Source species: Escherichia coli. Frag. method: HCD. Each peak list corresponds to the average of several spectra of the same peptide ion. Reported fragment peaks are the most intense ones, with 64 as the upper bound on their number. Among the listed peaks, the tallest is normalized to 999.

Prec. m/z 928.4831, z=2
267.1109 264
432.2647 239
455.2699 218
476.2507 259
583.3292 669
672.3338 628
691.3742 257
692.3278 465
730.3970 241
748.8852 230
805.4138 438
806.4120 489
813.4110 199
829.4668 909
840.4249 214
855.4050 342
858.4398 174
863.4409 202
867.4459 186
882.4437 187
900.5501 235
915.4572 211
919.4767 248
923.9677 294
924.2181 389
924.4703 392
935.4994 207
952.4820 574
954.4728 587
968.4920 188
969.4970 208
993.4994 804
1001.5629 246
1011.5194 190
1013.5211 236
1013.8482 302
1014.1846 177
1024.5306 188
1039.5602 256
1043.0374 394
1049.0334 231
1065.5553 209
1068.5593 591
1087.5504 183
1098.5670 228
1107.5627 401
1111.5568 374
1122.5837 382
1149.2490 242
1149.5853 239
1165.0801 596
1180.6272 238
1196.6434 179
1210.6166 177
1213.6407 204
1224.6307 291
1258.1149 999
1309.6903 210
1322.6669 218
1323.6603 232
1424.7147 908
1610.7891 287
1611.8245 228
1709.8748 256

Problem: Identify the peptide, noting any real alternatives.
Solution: {"E(pyro)FERVPDLVLEDWVK": "high, 99%"}

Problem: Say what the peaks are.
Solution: 432.2647 [y3] | 855.4050 [b7] | 919.4767 [prec-H2O++] | 968.4920 [b8] | 969.4970 [b8 M+1] | 1001.5629 [y8] | 1098.5670 [y9-H2O] | 1180.6272 [b10] | 1196.6434 [y10-NH3] | 1213.6407 [y10] | 1309.6903 [b11] | 1424.7147 [b12] | 1610.7891 [b13] | 1709.8748 [b14]

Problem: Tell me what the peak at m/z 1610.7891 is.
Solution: What appears at m/z 1610.7891 is b13, namely the first 13 residues (EFERVPDLVLEDW), charge 1+.

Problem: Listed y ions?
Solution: y3, y8 and y10.